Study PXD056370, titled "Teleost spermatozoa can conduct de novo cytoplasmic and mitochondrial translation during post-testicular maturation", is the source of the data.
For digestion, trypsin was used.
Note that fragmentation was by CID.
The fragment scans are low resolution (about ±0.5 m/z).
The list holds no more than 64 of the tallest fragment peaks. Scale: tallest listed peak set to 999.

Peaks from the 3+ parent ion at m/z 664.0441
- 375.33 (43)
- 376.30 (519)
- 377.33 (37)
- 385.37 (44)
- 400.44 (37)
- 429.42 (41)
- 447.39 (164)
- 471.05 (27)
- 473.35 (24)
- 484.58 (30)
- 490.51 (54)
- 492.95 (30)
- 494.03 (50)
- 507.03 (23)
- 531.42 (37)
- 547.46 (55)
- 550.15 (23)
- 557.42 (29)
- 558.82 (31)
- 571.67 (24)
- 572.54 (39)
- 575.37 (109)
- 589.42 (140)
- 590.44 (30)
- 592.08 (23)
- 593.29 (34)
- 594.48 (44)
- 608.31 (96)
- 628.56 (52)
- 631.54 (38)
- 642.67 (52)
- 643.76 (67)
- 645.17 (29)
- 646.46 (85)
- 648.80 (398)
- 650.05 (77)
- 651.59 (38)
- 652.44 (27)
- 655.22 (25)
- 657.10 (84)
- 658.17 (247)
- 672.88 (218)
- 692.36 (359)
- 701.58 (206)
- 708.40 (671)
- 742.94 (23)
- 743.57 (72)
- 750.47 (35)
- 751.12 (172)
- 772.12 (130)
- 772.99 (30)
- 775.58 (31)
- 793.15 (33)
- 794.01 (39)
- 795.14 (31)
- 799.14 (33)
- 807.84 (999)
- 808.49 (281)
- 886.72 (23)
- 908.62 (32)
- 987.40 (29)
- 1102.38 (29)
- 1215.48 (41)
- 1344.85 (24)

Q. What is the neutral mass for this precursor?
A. That works out to 1989.110 Da: (m/z − 1.00728) × 3.

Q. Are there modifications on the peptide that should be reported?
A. Yes, it has a TMT 6/10/11-plex tag on the N-terminus and a TMT 6/10/11-plex tag on K14.

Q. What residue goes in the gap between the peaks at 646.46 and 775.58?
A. The residue matching the gap of 129.12 is glutamate (E), residue mass 129.04.

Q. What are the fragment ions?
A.
376.30 → y1
377.33 → y1 M+1
447.39 → y2
575.37 → y3
608.31 → b9(2+)
628.56 → b4
646.46 → y4
658.17 → precursor-H2O(3+)
672.88 → b10(2+) or y10-H2O(2+)
708.40 → b11(2+)
743.57 → b5
775.58 → y5
807.84 → b13(2+)
1344.85 → b10

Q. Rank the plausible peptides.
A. [+229.1629]-LLTADPFDLEAQAK[+229.1629] (prob. 0.99)

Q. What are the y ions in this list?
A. y1, y2, y3, y4 and y5.

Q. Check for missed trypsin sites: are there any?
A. It has none.

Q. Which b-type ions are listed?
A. b4, b5, b9, b10, b11 and b13.